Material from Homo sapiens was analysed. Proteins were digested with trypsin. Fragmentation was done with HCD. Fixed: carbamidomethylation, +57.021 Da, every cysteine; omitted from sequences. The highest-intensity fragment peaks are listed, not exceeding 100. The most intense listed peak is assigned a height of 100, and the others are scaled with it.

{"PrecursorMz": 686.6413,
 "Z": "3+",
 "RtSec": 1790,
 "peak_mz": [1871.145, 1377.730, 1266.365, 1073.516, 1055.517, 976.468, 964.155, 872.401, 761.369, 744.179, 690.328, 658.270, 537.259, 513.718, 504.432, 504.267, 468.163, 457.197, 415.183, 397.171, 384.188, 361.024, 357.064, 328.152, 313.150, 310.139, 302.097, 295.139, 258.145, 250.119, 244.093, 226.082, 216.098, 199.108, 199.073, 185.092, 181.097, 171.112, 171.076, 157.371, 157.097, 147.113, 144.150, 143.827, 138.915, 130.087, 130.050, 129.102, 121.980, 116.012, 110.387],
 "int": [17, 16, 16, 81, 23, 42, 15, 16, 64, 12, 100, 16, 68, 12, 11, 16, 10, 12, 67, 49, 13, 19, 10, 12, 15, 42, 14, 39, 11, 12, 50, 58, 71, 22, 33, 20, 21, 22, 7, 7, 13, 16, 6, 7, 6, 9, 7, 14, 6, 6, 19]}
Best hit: NEPTSEPTEPSQAGEDLEK (90%)
Precursor error: -2.5 ppm
Intensity explained: 73%
Protein: E3 ubiquitin-protein ligase Jade-2 (JADE2, Q9NQC1)
Position in protein: 371-389
Order not shown by the fragments: N1-E2, P3-E6, P7-E9, S11-Q12, G14-E15, D16-E18
Ion assignments: 129.102 (y1-H2O); 130.087 (y1-NH3); 147.113 (y1); 157.097 (int(PS-CO)); 171.112 (int(PT-CO)); 181.097 (int(PT-H2O)); 185.092 (int(PS)); 199.108 (int(PT)); 216.098 (a2); 226.082 (b2-H2O); 244.093 (b2); 258.145 (y2-H2O); 302.097 (int(GED)); 310.139 (int(EPT-H2O)); 313.150 (a3); 328.152 (int(EPT)); 384.188 (int(PSQA)); 415.183 (int(EPTS)); 457.197 (int(EPTE)); 504.267 (y4); 537.259 (y10^2); 658.270 (b6); 690.328 (y6); 761.369 (y7); 872.401 (y8-NH3); 976.468 (y9); 1055.517 (y10-H2O); 1073.516 (y10)